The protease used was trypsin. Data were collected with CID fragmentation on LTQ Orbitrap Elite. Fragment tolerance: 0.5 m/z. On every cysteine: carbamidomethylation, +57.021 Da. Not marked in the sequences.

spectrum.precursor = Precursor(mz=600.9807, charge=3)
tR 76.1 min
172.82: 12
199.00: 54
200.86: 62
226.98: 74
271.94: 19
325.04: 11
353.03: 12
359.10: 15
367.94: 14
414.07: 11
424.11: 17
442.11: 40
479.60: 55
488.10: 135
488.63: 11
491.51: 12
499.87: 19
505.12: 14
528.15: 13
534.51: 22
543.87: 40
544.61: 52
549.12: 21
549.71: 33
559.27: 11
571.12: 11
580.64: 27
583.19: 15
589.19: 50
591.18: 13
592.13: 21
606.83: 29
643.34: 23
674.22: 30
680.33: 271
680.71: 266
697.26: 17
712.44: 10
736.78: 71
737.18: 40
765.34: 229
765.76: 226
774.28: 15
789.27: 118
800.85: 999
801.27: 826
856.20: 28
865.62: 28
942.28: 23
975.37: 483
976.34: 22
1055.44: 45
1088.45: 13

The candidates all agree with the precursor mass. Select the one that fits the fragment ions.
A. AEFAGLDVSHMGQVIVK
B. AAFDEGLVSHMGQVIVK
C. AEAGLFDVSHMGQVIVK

The answer is C. Tally of matched b and y ions: 10 for A, 8 for B and 15 for C.

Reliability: very high, 99%
Fragment matches: y15++ 800.85, y12++ 680.33, y14++ 765.34, y13++ 736.78, b2 200.86, b6 589.19, b5 442.11, y11++ 606.83, y16++ 865.62, y6 643.34, y15+++ 534.51, y10++ 549.12